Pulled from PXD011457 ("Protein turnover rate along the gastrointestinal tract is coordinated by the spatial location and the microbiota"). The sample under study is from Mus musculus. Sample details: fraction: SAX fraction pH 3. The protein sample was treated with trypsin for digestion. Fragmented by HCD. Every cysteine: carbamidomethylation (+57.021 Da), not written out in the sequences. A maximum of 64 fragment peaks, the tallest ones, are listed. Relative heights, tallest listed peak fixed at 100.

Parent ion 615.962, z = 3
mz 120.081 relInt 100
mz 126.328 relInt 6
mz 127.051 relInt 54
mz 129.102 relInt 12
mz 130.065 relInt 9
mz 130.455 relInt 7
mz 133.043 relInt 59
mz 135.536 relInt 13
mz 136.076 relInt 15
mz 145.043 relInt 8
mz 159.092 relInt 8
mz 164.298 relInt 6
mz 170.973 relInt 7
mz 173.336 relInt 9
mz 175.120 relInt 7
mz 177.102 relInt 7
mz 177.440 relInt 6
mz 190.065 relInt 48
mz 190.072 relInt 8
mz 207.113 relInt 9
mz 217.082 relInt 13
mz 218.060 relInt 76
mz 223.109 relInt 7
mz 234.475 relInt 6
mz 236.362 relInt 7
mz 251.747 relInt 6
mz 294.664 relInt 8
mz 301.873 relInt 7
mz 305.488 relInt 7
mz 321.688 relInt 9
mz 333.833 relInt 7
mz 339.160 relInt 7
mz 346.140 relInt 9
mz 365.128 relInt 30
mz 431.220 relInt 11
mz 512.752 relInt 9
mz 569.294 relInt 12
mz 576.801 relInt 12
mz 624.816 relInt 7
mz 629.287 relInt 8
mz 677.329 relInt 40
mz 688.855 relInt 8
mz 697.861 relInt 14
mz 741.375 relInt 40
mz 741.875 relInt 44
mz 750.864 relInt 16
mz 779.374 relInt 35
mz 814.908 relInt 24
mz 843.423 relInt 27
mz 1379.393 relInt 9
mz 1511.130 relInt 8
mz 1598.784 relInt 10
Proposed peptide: CGFSELYSWQRERK - 90%
Modified residues: only the fixed ones
Calculated mass: 1844.8628 Da
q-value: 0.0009
Protein's organism: Mus musculus
Measured neutral mass: 1844.864 Da
What each peak is: 576.801 -> y8++, 697.861 -> y10++, 741.375 -> y11++, 814.908 -> y12++, 843.423 -> y13++, 218.060 -> b2, 365.128 -> b3, 129.102 -> y1-H2O, 688.855 -> y10-H2O++, 133.043 -> a1, 190.065 -> a2, 217.082 -> internal SE, 120.081 -> immonium F, 136.076 -> immonium Y, 159.092 -> immonium W, 741.875 -> y11++ iso1